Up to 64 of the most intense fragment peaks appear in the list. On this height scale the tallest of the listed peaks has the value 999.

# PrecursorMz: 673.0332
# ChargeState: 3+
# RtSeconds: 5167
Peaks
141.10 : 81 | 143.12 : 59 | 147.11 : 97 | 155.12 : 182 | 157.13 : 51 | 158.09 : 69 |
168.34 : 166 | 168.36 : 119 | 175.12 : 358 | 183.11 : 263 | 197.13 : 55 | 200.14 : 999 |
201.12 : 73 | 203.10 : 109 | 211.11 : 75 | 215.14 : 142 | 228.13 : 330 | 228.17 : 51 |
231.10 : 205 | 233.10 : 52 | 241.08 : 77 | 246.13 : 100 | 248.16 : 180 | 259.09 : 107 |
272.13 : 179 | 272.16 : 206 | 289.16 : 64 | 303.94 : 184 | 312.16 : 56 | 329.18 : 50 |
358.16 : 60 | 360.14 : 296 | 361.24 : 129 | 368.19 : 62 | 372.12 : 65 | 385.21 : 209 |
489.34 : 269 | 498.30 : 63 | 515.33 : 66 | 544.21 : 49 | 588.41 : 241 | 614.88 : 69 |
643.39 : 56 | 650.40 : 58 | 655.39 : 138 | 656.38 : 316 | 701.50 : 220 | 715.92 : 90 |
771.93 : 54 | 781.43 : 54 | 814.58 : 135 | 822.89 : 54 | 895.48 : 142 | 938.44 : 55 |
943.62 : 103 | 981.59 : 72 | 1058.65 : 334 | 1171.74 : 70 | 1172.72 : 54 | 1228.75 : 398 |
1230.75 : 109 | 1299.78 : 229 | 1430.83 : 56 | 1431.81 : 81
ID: NLTEEMAGLDEIIVKLTK (99%)
Elemental formula: C88H153N21O30S
Explained intensity: 60%
Bond coverage: 15 of 17
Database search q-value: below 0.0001
Source protein: Myosin-7 (Myh7, Q91Z83)
Residues: 977-994
Neutral mass: 2016.078 Da
Residues whose order the peaks leave open: N1-L2
Assignments:
147.11	y1
197.13	internal LT-H2O
200.14	a2
203.10	internal TE-CO
211.11	b2-NH3
215.14	internal LT
228.13	b2
228.17	internal VK
231.10	internal TE
241.08	internal EE-H2O
248.16	y2
259.09	internal EE
312.16	b3-NH3
329.18	b3
358.16	internal LDE
360.14	internal TEE
361.24	y3
489.34	y4
588.41	y5
614.88	y11++
650.40	y12++
701.50	y6
715.92	y13++
771.93	y14-NH3++
814.58	y7
895.48	y16++
943.62	y8
1058.65	y9
1171.74	y10
1228.75	y11
1299.78	y12
1430.83	y13

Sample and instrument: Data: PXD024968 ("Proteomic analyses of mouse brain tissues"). The biological source of the sample is Mus musculus. The digestion used trypsin. The instrument in this experiment was Q Exactive HF; ions were fragmented by HCD.